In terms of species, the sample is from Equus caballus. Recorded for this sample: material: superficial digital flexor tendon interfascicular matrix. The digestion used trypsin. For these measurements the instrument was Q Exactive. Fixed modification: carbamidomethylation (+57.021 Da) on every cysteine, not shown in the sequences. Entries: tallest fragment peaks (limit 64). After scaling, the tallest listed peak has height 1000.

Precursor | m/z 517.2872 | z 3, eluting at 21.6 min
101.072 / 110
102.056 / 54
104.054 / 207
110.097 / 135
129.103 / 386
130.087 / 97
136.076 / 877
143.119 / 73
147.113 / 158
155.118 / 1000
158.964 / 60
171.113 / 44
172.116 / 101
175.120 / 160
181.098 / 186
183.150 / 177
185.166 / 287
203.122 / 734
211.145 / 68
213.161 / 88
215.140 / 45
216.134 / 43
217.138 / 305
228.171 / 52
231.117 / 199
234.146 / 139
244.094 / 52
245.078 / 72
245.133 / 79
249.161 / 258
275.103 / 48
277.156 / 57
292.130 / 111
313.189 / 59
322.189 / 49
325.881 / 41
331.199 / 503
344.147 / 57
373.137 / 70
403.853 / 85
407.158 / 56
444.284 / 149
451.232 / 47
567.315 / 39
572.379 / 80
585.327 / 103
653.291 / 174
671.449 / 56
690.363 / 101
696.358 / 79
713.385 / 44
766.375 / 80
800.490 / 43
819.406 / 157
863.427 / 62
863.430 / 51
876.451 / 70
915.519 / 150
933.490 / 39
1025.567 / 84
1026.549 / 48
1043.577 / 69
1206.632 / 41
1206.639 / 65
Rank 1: VMIYQDEVKLPSK (0.90)
Theoretical neutral mass: 1548.8222 Da | Precursor mass error: +11.3 ppm | Matched intensity: 62% | Protein match: Caveolae associated protein 1 (CAVIN1, F7CS30) | Residues: 184-196 | Observed mass: 1548.840 Da | Residues whose order the peaks leave open: V1-M2
Assigned peaks:
mz,ion
101.072,immonium Q
102.056,immonium E
104.054,immonium M
129.103,y1-H2O
130.087,y1-NH3
136.076,immonium Y
147.113,y1
183.150,int LP-CO
203.122,a2
211.145,int LP
216.134,y2-H2O
217.138,int MI-CO
228.171,int VK
231.117,b2
234.146,y2
244.094,int QD
245.078,int DE
245.133,int MI
249.161,int IY-CO
277.156,int IY
292.130,int YQ
313.189,y3-H2O
331.199,y3
344.147,int DEV
373.137,int QDE
407.158,int YQD
444.284,y4
572.379,y5
671.449,y6
800.490,y7
915.519,y8
1025.567,y9-H2O
1026.549,y9-NH3
1043.577,y9
1206.639,y10
Looks chimeric with: VAPLSDEFR [z=2] - b2 171.113, y1 175.120, y2 322.189, y3 451.232, y5 653.291, y6 766.375, y7 863.430